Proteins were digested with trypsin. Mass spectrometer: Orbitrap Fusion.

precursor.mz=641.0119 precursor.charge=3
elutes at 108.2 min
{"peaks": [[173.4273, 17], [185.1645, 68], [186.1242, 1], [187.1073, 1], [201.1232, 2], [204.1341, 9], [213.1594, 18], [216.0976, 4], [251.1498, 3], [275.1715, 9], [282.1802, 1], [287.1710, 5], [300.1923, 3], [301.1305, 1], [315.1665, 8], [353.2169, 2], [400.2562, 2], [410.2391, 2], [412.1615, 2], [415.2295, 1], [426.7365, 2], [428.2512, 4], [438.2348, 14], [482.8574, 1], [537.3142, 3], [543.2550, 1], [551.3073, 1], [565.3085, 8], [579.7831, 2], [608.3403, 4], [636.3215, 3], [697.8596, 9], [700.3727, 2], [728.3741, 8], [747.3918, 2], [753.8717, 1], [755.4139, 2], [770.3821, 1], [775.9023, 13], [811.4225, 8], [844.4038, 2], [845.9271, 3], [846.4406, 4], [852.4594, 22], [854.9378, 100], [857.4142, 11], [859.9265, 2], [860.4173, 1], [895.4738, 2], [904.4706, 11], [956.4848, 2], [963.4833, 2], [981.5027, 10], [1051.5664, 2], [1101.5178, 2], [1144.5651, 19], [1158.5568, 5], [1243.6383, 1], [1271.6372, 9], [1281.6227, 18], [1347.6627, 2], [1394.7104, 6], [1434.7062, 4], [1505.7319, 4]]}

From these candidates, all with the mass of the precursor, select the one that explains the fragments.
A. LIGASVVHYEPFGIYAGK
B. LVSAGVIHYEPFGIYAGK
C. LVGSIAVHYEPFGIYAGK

B, peptide LVSAGVIHYEPFGIYAGK.

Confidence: 99%
Peak labels: 854.9378 (y16(2+)), 185.1645 (a2), 852.4594 (y8), 1144.5651 (y10), 213.1594 (b2), 1281.6227 (y11), 438.2348 (y4), 775.9023 (y14(2+)), 904.4706 (y17(2+)), 981.5027 (y9), 204.1341 (y2), 697.8596 (y12(2+)), 275.1715 (y3), 315.1665 (int(VSAG)), 811.4225 (y15(2+)), 1394.7104 (y12), 216.0976 (int(SAG)), 608.3403 (y6), 428.2512 (b5), 251.1498 (int(IH)), 845.9271 (y16-18(2+)), 300.1923 (b3), 747.3918 (y13(2+)), 400.2562 (a5), 353.2169 (b4-18), 426.7365 (y8(2+)), 410.2391 (b5-18), 895.4738 (y17-18(2+)), 755.4139 (y7), 1051.5664 (b10-18), 187.1073 (y2-17), 186.1242 (y2-18), 282.1802 (b3-18), 543.2550 (int(IHYE)), 301.1305 (int(HY))